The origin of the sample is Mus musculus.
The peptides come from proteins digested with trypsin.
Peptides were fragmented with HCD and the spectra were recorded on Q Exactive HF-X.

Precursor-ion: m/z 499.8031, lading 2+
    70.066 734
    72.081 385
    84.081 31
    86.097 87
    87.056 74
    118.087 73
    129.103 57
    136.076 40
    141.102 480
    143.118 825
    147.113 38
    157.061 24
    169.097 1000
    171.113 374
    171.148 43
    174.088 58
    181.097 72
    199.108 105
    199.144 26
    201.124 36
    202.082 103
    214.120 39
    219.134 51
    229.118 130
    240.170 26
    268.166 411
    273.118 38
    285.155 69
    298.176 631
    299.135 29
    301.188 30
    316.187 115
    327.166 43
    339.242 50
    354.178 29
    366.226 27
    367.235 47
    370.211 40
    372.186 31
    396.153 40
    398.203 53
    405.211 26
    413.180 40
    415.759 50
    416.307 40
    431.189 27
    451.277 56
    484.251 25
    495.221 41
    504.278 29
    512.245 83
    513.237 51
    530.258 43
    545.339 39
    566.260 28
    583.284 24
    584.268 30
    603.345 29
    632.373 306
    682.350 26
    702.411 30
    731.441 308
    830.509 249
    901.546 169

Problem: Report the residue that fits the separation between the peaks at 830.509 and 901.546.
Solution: With a residue mass of 71.037, alanine (A) matches the gap of 71.037.

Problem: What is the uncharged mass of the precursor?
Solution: The expression (m/z − 1.00728) × 2 evaluates to 997.592 Da.

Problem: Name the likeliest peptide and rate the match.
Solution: PAVVSERLK
Certainty: 99%

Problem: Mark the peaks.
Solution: 147.113 y1, 545.339 y4, 632.373 y5, 731.441 y6, 366.226 y6++, 830.509 y7, 415.759 y7++, 901.546 y8, 451.277 y8++, 169.097 b2, 268.166 b3, 367.235 b4, 370.211 b7++, 129.103 y1-H2O, 141.102 a2, 240.170 a3, 339.242 a4, 143.118 AV-CO internal, 171.113 AV internal, 171.148 VV-CO internal, 199.144 VV internal, 70.066 immonium P, 72.081 immonium V, 84.081 immonium K-NH3, 86.097 immonium L/I

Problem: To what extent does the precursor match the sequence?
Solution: Expected m/z 499.8033; deviation -0.4 ppm.

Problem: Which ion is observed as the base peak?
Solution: The annotation at m/z 169.097 is b2, which stands for the first 2 residues (PA), charge 1+.